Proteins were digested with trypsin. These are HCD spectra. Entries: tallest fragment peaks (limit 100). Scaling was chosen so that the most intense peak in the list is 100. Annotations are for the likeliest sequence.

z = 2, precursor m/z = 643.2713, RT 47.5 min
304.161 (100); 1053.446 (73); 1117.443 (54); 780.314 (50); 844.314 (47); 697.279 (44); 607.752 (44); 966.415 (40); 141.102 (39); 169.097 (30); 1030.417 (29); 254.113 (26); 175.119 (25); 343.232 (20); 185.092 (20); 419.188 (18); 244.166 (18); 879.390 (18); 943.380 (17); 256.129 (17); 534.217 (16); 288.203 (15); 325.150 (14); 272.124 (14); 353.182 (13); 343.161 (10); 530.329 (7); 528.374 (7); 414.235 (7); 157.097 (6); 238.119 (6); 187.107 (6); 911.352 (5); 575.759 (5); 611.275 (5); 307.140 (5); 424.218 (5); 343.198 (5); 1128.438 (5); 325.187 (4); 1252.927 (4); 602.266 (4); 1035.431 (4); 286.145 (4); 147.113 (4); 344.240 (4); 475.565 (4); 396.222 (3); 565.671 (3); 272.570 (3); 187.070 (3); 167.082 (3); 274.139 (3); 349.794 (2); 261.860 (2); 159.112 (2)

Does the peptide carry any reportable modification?
Yes, this peptide has oxidation on M6.

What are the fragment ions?
175.119 -> y1 +R, 304.161 -> y2 +E, 419.188 -> y3 +D, 534.217 -> y4 +D, 697.279 -> y5 +Y, 844.314 -> y6 +M[Oxidation], 943.380 -> y7 +V, 1030.417 -> y8 +S, 1117.443 -> y9 +S, 607.752 -> y10++ +P, 169.097 -> b2 +AP, 256.129 -> b3 +S, 343.161 -> b4 +S, 780.314 -> y6-CH4SO, 879.390 -> y7-CH4SO, 966.415 -> y8-CH4SO, 1053.446 -> y9-CH4SO, 238.119 -> b3-H2O, 325.150 -> b4-H2O, 424.218 -> b5-H2O, 141.102 -> a2, 611.275 -> prec-CH4SO++, 157.097 -> PS-CO internal, 159.112 -> SV-CO internal, 167.082 -> PS-H2O internal, 185.092 -> PS internal, 187.107 -> SV internal, 254.113 -> PSS-H2O internal, 272.124 -> PSS internal, 274.139 -> SSV internal

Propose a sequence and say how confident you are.
APSSVM[Oxidation]YDDER
Confidence: 0.99

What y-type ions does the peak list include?
y1, y2, y3, y4, y5, y6, y7, y8, y9 and y10.